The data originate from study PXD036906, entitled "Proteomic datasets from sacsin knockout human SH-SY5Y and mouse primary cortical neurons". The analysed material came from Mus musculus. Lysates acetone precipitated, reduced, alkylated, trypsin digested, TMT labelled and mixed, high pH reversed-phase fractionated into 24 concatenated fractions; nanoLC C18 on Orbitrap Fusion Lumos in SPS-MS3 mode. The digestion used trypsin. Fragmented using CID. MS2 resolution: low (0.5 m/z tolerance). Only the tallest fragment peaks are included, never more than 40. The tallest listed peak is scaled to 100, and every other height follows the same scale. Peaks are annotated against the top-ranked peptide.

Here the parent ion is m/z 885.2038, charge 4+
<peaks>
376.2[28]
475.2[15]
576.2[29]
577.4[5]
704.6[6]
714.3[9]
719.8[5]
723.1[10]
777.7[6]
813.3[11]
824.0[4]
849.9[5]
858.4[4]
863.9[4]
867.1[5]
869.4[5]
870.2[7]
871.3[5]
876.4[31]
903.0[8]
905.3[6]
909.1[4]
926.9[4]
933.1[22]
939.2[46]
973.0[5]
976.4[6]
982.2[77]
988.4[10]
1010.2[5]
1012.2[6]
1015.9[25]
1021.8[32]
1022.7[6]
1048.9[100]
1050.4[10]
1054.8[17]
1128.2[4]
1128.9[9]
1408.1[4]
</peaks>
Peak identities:
ion	m/z
y1	376.2
y2	475.2
y3	576.2
y3 isotope	577.4
b5	714.3
y10 2+	719.8
y4	723.1
b6	813.3
b7	870.2
b7 isotope	871.3
y22 3+	909.1
y6	939.2
y15 2+	1021.8
b19 2+	1128.9
b24 2+	1408.1
Best candidate: [TMT6plex]-C[Carbamidomethyl]APGVVGPTEADIDFDIIRNDNDTFTVK[TMT6plex] (prob. 90%)
Calculated mass: 3536.7863 Da
Bonds covered: 11 of 27
Observed mass: 3536.786 Da
Residues the ladder does not order: C1-V5, P8-I13, D14-I18, N20-N22, D23-T24